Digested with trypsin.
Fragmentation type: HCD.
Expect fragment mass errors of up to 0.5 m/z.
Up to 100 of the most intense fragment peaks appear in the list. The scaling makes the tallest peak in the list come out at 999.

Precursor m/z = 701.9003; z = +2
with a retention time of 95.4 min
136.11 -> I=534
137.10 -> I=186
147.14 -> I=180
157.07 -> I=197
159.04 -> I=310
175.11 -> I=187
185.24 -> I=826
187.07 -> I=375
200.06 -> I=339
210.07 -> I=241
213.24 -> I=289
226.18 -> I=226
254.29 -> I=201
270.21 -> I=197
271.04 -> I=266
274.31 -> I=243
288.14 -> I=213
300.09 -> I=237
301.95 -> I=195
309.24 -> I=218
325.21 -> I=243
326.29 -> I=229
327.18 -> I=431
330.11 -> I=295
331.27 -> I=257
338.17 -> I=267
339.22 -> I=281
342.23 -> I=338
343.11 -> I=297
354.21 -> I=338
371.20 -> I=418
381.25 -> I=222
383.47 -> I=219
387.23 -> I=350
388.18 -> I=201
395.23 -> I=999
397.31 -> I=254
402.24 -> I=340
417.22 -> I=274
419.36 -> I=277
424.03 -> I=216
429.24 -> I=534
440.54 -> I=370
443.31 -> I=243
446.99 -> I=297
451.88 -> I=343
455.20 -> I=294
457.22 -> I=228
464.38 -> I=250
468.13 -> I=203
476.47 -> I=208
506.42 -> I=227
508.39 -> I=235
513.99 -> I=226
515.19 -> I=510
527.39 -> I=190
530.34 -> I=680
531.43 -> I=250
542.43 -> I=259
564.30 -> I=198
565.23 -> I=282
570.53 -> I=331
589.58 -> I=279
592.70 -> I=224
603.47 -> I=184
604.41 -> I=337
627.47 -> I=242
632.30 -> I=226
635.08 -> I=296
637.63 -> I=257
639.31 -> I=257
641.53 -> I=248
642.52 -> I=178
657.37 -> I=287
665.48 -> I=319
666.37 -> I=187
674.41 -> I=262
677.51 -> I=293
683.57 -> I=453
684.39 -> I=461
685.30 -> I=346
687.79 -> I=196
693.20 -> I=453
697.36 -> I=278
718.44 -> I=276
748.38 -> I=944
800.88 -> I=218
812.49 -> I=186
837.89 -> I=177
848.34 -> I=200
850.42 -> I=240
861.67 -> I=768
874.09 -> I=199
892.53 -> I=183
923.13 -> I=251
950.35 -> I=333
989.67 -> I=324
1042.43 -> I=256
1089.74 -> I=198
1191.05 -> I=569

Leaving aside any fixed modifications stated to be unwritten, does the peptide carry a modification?
No modification to report.

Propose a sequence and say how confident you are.
IVTDLLALPEYR
Confidence: 99%
Lower-ranked matches: n/a

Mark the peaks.
Y immonium = 136.11 | y1 = 175.11 | a2 = 185.24 | b2 = 213.24 | y2 = 338.17 | b4 = 429.24 | b5 = 542.43 | y4 = 564.30 | y5 = 677.51 | prec-H2O^2+ = 693.20 | y6 = 748.38 | y7 = 861.67 | y9 = 1089.74

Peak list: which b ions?
b2, b4 and b5.

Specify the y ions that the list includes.
y1, y2, y4, y5, y6, y7 and y9.